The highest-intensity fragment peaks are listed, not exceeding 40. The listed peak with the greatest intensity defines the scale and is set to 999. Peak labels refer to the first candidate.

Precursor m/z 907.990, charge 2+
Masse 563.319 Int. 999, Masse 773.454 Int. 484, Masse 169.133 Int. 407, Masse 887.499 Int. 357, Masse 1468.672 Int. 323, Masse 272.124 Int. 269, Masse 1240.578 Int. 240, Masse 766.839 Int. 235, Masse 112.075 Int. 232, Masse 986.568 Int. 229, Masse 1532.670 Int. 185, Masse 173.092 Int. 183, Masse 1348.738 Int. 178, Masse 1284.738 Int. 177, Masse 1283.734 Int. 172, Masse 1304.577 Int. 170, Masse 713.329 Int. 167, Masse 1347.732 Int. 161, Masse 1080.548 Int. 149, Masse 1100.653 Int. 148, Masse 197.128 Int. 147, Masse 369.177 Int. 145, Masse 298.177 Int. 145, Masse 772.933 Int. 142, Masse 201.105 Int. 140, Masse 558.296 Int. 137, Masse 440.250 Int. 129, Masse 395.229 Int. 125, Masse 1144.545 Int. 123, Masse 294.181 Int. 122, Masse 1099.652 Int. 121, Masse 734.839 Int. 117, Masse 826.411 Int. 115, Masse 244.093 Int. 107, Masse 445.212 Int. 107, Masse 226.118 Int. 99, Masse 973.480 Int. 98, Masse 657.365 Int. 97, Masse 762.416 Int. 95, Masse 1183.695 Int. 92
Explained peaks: 294.181 (y2 +FK), 395.229 (y3 +T), 563.319 (y5 +PA), 773.454 (y7 +PL), 887.499 (y8 +N), 986.568 (y9 +V), 1099.652 (y10 +L), 1347.732 (y12 +TM(+15.99)), 272.124 (b2 +K(+27.99)D), 369.177 (b3 +P), 1283.734 (y12-CH4SO), 298.177 (internal PVT), 445.212 (internal PVTM(+15.99)), 558.296 (internal PVTM(+15.99)L), 657.365 (internal PVTM(+15.99)LV), 1100.653 (y10 isotope), 1284.738 (y12-CH4SO isotope), 1348.738 (y12 isotope)
What it could be: {"K(+27.99)DPVTM(+15.99)LVNPLPATFK": "85%"}
Chemical formula: C83H135N19O24S | Share of listed intensity explained: 53% | Order not shown by the fragments: K1-D2, T5-M6, P10-L11, P12-A13, F15-K16

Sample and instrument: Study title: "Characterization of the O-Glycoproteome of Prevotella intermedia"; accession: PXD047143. The sample under study is from Prevotella intermedia ATCC 25611 = DSM 20706. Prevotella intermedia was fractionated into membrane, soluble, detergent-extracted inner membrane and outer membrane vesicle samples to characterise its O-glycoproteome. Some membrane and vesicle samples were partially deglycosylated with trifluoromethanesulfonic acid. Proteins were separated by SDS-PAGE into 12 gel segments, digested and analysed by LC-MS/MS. Cleaved with trypsin. Instrument = Orbitrap Fusion Lumos.